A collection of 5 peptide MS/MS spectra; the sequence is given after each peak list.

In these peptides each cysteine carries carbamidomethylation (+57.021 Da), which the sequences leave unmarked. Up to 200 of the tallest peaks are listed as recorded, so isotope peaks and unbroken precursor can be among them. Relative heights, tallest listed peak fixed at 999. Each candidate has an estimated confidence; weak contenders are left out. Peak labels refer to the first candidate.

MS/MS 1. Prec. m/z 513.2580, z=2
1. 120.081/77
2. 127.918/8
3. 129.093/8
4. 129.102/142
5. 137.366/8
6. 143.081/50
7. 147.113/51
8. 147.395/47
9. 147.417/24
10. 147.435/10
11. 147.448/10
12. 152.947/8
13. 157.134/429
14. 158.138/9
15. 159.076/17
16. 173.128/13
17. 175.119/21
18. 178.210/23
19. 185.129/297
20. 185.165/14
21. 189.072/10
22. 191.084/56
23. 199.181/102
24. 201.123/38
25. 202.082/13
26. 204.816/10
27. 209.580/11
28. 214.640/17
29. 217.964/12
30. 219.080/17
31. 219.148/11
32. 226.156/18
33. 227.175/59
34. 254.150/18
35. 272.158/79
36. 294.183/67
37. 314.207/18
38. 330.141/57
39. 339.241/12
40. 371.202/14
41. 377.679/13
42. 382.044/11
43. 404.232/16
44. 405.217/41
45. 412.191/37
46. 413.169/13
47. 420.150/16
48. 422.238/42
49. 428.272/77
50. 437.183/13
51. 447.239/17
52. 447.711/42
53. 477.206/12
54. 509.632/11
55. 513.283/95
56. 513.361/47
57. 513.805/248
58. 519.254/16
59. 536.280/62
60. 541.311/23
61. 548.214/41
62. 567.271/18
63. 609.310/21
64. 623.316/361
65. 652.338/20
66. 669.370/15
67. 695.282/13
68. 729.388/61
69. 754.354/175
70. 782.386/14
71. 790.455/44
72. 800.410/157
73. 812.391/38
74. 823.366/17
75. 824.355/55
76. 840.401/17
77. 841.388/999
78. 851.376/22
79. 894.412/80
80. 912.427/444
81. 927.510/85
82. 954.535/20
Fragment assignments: 841.388 [y7], 912.427 [y8], 157.134 [a2], 623.316 [y5], 185.129 [b2], 754.354 [y6], 129.102 [y1-H2O], 894.412 [y8-H2O], 272.158 [b3], 120.081 [immonium F], 294.183 [y2], 536.280 [y4], 330.141 [int(SNQ)], 191.084 [int(SM-CO)], 824.355 [y7-NH3], 147.113 [y1], 447.711 [y8-H2O++], 422.238 [y3], 405.217 [y3-NH3], 412.191 [y7-H2O++], 254.150 [b3-H2O], 219.080 [int(SM)], 159.076 [int(AS)], 823.366 [y7-H2O], 519.254 [y4-NH3], 202.082 [int(SN)], 377.679 [y6++], 477.206 [int(SNQF)], 158.138 [a2 M+1]
Match: LASMSNQFK
Confidence: near certain

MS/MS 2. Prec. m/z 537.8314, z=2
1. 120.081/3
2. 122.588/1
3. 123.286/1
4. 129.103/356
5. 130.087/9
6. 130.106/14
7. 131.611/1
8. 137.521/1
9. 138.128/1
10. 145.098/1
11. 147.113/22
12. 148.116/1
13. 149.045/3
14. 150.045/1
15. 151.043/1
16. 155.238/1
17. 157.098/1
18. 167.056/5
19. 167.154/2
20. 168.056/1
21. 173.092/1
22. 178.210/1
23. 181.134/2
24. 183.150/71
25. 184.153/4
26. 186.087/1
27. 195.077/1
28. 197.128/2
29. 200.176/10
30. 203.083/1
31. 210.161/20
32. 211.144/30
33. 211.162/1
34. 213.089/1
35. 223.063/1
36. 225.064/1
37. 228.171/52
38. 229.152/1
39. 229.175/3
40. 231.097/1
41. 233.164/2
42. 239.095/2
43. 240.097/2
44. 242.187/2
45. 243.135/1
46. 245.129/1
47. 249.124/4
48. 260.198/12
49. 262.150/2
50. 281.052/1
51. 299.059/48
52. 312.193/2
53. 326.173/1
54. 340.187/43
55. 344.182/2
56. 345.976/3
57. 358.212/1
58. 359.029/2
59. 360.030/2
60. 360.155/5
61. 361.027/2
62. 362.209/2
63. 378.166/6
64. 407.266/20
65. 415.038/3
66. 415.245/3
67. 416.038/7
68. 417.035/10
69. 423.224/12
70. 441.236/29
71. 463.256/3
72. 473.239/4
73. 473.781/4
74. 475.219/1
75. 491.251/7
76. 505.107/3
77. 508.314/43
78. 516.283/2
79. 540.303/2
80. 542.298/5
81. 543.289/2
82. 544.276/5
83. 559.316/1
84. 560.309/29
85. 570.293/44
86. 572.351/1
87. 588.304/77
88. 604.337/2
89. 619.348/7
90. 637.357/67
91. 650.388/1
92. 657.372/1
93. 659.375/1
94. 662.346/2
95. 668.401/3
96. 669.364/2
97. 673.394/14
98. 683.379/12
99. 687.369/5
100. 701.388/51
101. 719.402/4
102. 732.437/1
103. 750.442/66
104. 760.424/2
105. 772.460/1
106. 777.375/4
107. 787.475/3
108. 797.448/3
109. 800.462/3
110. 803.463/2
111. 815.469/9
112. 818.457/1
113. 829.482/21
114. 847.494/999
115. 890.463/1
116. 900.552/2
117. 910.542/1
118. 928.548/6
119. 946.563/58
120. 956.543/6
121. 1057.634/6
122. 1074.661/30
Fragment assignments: 847.494 [y7], 129.103 [y1-H2O], 588.304 [int(PLETF)], 637.357 [y5], 750.442 [y6], 946.563 [y8], 228.171 [b2], 701.388 [int(PLETFI)], 340.187 [int(PLE)], 508.314 [y4], 1074.661 [parent], 211.144 [b2-NH3], 441.236 [int(PLET)], 147.113 [y1], 829.482 [y7-H2O], 210.161 [b2-H2O], 407.266 [y3], 130.106 [y1-H2O M+1], 260.198 [y2], 200.176 [a2], 815.469 [b7], 130.087 [y1-NH3], 619.348 [y5-H2O], 491.251 [int(LETF)], 928.548 [b8], 378.166 [int(ETF)], 360.155 [int(ETF-H2O)], 249.124 [int(TF)], 473.781 [y8++], 668.401 [b6], 787.475 [a7], 120.081 [immonium F], 415.245 [y7-H2O++], 229.175 [b2 M+1], 900.552 [a8], 197.128 [int(VP)], 362.209 [int(TFI)], 344.182 [int(LET)], 242.187 [y2-H2O], 211.162 [b2-H2O M+1], 326.173 [int(LET-H2O)], 231.097 [int(ET)], 213.089 [int(ET-H2O)], 243.135 [int(LE)], 732.437 [y6-H2O], 650.388 [b6-H2O], 910.542 [b8-H2O], 148.116 [y1 M+1]
Match: KVPLETFIK
Confidence: near certain

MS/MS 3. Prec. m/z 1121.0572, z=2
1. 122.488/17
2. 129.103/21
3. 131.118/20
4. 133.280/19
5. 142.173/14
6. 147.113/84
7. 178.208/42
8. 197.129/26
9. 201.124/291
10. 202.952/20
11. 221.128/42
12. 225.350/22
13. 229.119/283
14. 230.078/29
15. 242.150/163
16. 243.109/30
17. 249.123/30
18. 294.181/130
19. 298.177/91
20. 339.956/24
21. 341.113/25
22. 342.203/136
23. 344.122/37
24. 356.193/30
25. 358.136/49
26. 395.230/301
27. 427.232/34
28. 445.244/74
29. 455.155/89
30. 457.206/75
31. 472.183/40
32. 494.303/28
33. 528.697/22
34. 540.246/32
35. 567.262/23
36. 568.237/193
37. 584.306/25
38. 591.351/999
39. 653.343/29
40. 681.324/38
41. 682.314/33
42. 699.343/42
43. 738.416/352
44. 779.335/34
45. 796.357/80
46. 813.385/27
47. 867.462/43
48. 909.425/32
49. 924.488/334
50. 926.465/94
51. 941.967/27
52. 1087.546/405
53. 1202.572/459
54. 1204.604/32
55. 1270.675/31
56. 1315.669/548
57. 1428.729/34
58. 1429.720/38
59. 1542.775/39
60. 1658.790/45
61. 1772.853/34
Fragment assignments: 591.351 [y5], 1315.669 [y11], 1202.572 [y10], 1087.546 [y9], 738.416 [y6], 924.488 [y8], 395.230 [y3], 201.124 [a2], 229.119 [b2], 242.150 [int(IQ)], 342.203 [b3], 294.181 [y2], 926.465 [b8], 298.177 [int(PVT)], 147.113 [y1], 796.357 [b7-NH3], 457.206 [int(NDNI)], 445.244 [int(FPVT)], 358.136 [int(QND)], 867.462 [y7], 221.128 [int(TF-CO)], 699.343 [b6], 472.183 [int(QNDN)], 1542.775 [y13], 681.324 [b6-H2O], 344.122 [int(NDN)], 1428.729 [y12], 682.314 [b6-NH3], 909.425 [b8-NH3], 243.109 [int(QN)], 356.193 [int(IQN)], 249.123 [int(TF)], 230.078 [int(ND)], 494.303 [y4], 813.385 [b7], 197.129 [int(PV)], 584.306 [b5], 129.103 [y1-H2O]
Match: DIIQNDNILDYGEFPVTFK
Confidence: near certain

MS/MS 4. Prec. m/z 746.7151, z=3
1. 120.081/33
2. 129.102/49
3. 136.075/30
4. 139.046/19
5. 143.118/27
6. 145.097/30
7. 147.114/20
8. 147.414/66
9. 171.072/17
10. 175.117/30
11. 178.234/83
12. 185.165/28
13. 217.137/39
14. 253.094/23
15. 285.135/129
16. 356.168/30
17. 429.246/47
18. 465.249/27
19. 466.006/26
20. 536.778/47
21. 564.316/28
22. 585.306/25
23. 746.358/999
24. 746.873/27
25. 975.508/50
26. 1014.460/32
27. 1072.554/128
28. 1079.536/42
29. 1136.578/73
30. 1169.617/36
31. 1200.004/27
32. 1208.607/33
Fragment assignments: 1072.554 [y10], 975.508 [y9], 129.102 [y1-H2O], 536.778 [y10++], 1169.617 [y11], 120.081 [immonium F], 564.316 [b5], 185.165 [a2], 465.249 [b4], 585.306 [y11++], 147.114 [y1]
Match: VIHDVFETQPPPVVETSSEK
Confidence: very likely

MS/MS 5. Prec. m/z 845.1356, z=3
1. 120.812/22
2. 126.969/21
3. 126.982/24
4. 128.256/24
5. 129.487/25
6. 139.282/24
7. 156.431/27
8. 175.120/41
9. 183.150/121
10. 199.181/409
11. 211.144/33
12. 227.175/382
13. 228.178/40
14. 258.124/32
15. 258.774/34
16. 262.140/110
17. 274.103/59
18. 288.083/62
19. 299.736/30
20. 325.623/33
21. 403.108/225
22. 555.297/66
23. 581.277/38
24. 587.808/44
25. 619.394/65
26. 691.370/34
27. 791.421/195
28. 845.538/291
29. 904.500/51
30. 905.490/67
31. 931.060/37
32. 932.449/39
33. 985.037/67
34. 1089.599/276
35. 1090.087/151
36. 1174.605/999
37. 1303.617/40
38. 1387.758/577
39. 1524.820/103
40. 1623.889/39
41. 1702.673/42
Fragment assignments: 1387.758 [y13], 199.181 [a2], 227.175 [b2], 1089.599 [y20++], 791.421 [y7], 183.150 [int(PL-CO)], 262.140 [y2], 1524.820 [y14], 905.490 [y16++], 904.500 [y8], 228.178 [b2 M+1], 1623.889 [y15], 211.144 [int(PL)], 258.124 [int(AW)]
Match: ILEPLSAWVHPSSVILTDLTVDK
Confidence: very likely

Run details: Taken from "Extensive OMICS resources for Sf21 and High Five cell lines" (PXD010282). Species in the dataset: Spodoptera frugiperda and Trichoplusia ni. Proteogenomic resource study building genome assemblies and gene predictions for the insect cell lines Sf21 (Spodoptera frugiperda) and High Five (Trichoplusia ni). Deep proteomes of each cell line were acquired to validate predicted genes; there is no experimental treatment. Protease for the digest: trypsin. Multiply charged fragments may be listed at their singly charged m/z, since the data were charge-deconvoluted.